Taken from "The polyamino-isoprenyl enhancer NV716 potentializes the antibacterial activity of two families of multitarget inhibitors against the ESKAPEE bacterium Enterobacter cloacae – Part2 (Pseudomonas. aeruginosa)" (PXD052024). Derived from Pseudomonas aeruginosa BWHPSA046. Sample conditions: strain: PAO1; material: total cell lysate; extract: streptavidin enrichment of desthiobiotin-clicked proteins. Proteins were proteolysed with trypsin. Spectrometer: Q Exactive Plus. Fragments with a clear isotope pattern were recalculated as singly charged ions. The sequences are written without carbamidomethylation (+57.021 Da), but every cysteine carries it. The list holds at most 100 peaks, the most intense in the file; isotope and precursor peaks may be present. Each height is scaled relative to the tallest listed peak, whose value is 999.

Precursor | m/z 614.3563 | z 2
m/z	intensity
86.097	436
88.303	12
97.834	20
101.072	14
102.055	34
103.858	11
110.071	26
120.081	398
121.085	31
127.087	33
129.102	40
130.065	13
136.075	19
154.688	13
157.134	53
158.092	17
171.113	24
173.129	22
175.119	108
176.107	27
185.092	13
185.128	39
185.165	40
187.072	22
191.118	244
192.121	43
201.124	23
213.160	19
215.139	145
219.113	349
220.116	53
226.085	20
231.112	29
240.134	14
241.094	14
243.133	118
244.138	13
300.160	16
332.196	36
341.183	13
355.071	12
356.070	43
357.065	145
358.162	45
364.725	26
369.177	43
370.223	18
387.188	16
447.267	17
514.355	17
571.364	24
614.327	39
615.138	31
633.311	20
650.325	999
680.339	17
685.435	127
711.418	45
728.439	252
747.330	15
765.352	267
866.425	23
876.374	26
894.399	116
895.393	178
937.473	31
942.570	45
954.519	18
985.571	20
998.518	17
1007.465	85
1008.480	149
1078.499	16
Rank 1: LEGSLPALTK[Carbamyl]R
Assignment confidence: highly likely
Close rivals: none in contention
Chemical formula: C53H94N16O17
Explained intensity: 24%
Cleavages seen: 6 of 10
Taxon: Pseudomonas aeruginosa
Observed mass: 1226.698 Da
Stretches of unproven order: L1-E2, P6-L8, T9-K10
Fragment matches:
86.097: L/I immonium
728.439: y6
215.139: a2
243.133: b2
175.119: y1
711.418: y6-NH3
369.177: b4-H2O
102.055: E immonium
364.725: y6++
985.571: y9
447.267: y3
158.092: y1-NH3
300.160: b3
387.188: b4
244.138: b2 isotope